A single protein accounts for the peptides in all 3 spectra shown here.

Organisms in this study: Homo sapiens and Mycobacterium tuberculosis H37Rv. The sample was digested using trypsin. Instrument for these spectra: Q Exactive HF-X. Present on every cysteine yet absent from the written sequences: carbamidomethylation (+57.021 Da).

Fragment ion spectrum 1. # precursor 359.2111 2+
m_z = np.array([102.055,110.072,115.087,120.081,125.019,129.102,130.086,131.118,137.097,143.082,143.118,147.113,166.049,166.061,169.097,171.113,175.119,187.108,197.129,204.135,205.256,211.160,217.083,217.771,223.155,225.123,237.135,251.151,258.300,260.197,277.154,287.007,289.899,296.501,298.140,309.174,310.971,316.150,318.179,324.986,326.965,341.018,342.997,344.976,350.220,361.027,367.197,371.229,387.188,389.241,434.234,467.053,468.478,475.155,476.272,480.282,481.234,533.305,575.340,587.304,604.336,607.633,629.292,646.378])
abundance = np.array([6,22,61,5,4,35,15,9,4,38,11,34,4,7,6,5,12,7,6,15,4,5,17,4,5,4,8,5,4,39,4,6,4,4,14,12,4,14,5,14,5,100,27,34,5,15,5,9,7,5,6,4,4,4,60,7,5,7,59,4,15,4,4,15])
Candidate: AAVSEIK
Confidence: 99%
Identified fragments:
mz,ion
147.113,y1
260.197,y2
389.241,y3
476.272,y4
575.340,y5
646.378,y6
143.082,b2
129.102,y1-H2O
130.086,y1-NH3
371.229,y3-H2O
115.087,a2
298.140,VSE-H2O internal
316.150,VSE internal
387.188,AVSE internal
102.055,imm E

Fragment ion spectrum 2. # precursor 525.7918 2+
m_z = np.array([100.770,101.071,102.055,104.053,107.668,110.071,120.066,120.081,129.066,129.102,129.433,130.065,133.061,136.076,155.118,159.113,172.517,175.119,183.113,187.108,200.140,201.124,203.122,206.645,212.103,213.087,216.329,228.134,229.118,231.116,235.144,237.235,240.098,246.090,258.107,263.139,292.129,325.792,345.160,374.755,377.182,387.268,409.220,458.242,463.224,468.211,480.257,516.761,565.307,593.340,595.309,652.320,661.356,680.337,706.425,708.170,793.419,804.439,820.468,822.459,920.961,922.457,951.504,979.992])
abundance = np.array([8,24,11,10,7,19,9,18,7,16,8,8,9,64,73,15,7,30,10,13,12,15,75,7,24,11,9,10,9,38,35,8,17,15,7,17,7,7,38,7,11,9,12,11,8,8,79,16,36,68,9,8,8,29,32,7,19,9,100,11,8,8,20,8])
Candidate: VMNLIAAYR
Confidence: 99%
Identified fragments:
mz,ion
175.119,y1
409.220,y3
480.257,y4
593.340,y5
706.425,y6
820.468,y7
951.504,y8
231.116,b2
345.160,b3
458.242,b4
203.122,a2
200.140,NL-CO internal
228.134,NL internal
246.090,MN internal
104.053,imm M
136.076,imm Y

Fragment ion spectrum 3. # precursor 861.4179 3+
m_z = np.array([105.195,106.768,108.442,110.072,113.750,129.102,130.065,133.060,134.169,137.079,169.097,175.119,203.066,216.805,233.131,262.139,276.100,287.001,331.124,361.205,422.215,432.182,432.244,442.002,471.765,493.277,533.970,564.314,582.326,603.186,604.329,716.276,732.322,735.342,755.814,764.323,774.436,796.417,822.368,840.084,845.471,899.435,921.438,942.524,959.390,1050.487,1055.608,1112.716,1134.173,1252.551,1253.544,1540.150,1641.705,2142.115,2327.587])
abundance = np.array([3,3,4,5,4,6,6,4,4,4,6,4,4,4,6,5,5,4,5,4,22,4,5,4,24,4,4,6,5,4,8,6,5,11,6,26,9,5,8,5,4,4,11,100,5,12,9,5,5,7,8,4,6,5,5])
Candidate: HGVQPSESVESDQM(ox)IPAGLATAVDK
Confidence: 99%
Identified fragments:
mz,ion
262.139,y2
361.205,y3
432.244,y4
604.329,y6
774.436,y8
845.471,y9
942.524,y10
471.765,y10++
1055.608,y11
422.215,b4
735.342,b7
822.368,b8
921.438,b9
1050.487,b10
1252.551,b12
764.323,b14++
129.102,y1-H2O
755.814,b14-NH3++
840.084,prec-CH4SO+++
169.097,PA internal
203.066,SD internal
276.100,QM(ox) internal
331.124,SDQ internal
110.072,imm H
1253.544,b12 isotope

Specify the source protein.
Multifunctional 2-oxoglutarate metabolism enzyme (kgd, P9WIS5, Mycobacterium tuberculosis).

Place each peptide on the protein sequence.
VMNLIAAYR (372-380), HGVQPSESVESDQMIPAGLATAVDK (817-841), AAVSEIK (1081-1087).

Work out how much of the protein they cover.
Sequence coverage is 3% (41 of 1231 residues).